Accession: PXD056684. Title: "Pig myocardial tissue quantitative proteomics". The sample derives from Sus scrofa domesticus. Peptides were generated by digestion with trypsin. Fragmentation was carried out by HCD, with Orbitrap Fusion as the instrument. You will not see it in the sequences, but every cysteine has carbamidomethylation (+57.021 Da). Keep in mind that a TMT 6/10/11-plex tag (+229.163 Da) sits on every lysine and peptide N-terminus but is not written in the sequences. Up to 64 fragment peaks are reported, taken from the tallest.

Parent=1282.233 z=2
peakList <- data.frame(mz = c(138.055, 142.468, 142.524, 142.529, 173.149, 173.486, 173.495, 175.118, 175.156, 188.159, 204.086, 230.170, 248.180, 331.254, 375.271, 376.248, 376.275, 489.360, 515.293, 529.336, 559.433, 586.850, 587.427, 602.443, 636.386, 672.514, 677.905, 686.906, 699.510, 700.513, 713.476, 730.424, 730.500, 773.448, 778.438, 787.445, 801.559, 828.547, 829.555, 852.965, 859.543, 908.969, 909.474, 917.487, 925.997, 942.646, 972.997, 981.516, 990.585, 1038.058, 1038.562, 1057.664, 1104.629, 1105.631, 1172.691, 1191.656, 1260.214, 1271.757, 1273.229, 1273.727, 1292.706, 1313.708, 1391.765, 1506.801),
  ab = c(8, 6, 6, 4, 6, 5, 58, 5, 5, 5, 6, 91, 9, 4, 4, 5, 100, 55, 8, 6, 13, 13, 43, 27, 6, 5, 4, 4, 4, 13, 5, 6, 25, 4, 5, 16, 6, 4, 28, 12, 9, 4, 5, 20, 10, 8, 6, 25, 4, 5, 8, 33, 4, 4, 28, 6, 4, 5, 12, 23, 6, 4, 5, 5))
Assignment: KLELDDVTSNMEQIIK (99%)
Modifications: only the fixed ones | Chemical formula: C104[13C]12H198N23[15N]3O35S | Monoisotopic mass: 2562.4547 Da | Share of listed intensity explained: 77% | Backbone bonds with an ion: 15 of 15 | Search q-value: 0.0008 | Residues the ladder does not order: none
Marked peaks: 230.170 -> whole tag | 376.275 -> y1+ | 489.360 -> y2+ | 559.433 -> a1+ | 587.427 -> b1+ | 602.443 -> y3+ | 672.514 -> a2+ | 677.905 -> b8-H2O++ | 686.906 -> b8++ | 700.513 -> b2+ | 713.476 -> y4-NH3+ | 730.424 -> b9++ | 730.500 -> y4+ | 778.438 -> b10-H2O++ | 787.445 -> b10++ | 801.559 -> a3+ | 829.555 -> b3+ | 852.965 -> b11++ | 859.543 -> y5+ | 908.969 -> b12-NH3++ | 909.474 -> b12-NH3++ iso1 | 917.487 -> b12++ | 942.646 -> b4+ | 972.997 -> b13-NH3++ | 981.516 -> b13++ | 990.585 -> y6+ | 1038.058 -> b14++ | 1038.562 -> b14++ iso1 | 1057.664 -> b5+ | 1104.629 -> y7+ | 1105.631 -> y7+ iso1 | 1172.691 -> b6+ | 1191.656 -> y8+ | 1271.757 -> b7+ | 1273.229 -> p-H2O++ | 1273.727 -> p-NH3++ | 1292.706 -> y9+ | 1391.765 -> y10+ | 1506.801 -> y11+